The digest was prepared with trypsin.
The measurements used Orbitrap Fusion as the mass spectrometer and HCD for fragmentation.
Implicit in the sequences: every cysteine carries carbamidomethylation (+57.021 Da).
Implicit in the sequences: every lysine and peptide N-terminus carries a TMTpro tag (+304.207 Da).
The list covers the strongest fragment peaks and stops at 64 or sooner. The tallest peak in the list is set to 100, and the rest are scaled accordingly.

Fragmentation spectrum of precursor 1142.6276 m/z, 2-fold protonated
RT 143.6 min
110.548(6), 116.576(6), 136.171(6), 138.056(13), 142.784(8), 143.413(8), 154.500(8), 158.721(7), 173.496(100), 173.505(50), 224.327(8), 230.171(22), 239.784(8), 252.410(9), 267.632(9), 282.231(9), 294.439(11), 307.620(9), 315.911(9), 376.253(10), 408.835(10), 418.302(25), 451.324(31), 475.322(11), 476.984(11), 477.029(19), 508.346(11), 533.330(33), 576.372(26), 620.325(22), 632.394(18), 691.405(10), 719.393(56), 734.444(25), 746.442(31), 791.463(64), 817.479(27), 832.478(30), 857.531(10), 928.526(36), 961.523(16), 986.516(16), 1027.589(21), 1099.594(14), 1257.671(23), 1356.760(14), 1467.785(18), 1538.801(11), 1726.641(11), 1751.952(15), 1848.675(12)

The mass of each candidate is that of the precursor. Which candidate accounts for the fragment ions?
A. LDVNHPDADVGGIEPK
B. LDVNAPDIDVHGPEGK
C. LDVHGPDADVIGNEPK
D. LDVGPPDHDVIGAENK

B, LDVNAPDIDVHGPEGK.

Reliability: secure
Assignments: 418.30 b1; 451.32 y1; 508.35 y2; 533.33 b2; 632.39 b3; 734.44 y4; 746.44 b4; 791.46 y5; 817.48 b5; 928.53 y6; 1027.59 y7; 1257.67 b9; 1467.79 y11; 1751.95 y14